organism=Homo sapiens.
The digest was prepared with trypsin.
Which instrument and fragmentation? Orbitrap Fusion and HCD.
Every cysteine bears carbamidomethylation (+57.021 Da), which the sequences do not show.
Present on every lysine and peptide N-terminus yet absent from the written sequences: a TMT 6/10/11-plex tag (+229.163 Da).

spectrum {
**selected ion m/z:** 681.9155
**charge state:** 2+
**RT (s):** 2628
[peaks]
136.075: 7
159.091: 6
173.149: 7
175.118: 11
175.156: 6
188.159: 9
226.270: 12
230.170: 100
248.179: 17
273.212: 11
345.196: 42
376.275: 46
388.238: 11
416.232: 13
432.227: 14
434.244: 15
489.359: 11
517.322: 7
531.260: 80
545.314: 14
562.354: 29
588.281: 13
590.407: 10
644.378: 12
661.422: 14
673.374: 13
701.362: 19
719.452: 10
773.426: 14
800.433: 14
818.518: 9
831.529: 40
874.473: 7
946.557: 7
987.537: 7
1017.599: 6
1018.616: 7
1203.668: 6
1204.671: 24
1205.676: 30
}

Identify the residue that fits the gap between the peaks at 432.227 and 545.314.
Gap: 113.087 | Match: leucine or isoleucine (L/I) | Residue mass: 113.084

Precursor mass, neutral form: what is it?
The neutral mass is 1361.816 Da, from (m/z − 1.00728) × 2.

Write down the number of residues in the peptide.
Residues: 8.

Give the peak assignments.
| m/z | ion |
|---|---|
| 376.275 | y1 |
| 489.359 | y2 |
| 590.407 | y3 |
| 719.452 | y4 |
| 818.518 | y5 |
| 345.196 | b1 |
| 432.227 | b2 |
| 545.314 | b3 |
| 644.378 | b4 |
| 773.426 | b5 |
| 874.473 | b6 |
| 517.322 | a3 |
| 230.170 | cleaved tag |

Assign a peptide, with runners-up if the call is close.
DSIVETLK
Probability correct: 99%

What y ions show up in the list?
y1, y2, y3, y4 and y5.

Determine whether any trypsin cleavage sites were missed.
Missed cleavages: none.